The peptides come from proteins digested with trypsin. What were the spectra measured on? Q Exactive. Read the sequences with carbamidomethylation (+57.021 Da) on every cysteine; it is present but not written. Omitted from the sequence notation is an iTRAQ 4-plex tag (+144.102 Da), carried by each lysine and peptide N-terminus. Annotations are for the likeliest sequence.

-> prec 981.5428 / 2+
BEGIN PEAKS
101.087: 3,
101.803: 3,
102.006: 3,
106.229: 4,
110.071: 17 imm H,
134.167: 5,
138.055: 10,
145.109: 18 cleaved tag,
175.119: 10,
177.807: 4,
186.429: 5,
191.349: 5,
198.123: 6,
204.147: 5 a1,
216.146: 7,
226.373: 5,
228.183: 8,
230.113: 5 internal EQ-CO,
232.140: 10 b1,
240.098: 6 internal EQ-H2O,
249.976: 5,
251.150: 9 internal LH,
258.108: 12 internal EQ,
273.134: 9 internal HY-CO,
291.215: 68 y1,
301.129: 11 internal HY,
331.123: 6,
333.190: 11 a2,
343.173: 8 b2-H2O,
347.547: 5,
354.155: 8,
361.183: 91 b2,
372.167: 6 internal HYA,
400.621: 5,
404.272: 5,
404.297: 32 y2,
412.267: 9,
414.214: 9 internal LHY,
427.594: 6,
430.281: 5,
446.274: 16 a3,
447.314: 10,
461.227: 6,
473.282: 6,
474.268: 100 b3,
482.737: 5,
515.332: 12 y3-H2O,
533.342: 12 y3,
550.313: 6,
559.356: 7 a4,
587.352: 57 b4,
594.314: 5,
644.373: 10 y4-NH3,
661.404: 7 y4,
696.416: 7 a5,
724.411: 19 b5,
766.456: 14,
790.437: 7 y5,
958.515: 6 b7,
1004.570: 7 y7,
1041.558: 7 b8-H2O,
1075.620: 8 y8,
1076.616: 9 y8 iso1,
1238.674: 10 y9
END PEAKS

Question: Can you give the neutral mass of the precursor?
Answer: By the relation M = (m/z − 1.00728) × 2, M is 1961.071 Da.

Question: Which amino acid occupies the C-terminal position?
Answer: Lysine (K).

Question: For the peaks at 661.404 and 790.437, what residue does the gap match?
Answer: The difference is 129.033, which corresponds to glutamate (E), residue mass 129.043.

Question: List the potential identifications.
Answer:
  SEILHYATLEQEIK, probability 99%

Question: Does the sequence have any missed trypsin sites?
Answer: The peptide contains none.

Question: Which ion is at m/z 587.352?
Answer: You are looking at b4 at m/z 587.352, which corresponds to the first 4 residues (SEIL), charge 1+.

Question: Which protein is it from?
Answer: Dynein axonemal heavy chain 8 (Dnah8, Q91XQ0), residues 1278 to 1291.

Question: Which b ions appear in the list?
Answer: b1, b2, b3, b4, b5 and b7.